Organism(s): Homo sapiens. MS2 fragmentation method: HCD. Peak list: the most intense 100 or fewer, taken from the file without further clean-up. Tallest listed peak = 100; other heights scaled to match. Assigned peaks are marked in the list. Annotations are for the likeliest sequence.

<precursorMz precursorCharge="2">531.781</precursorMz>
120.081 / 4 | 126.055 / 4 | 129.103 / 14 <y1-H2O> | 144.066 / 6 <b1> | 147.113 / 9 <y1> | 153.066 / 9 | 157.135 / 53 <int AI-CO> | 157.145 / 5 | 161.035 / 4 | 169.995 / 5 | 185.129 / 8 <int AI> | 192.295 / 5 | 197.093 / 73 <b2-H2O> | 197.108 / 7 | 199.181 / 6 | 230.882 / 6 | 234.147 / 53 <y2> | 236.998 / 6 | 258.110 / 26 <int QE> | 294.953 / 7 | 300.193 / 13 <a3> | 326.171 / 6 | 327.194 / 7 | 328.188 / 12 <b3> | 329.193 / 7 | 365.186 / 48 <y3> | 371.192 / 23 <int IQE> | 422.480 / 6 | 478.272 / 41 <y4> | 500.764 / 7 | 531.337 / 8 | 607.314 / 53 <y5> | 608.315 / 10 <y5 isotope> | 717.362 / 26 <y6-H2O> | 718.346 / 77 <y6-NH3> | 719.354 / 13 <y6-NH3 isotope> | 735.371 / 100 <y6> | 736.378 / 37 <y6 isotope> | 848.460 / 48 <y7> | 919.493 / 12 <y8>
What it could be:
- [Acetyl]-TAIQELMSK (confident)
PTMs: acetylation on the N-terminus
Elemental formula: C45H79N11O16S
Calculated mass: 1061.5427 Da
Bonds covered: 8 of 8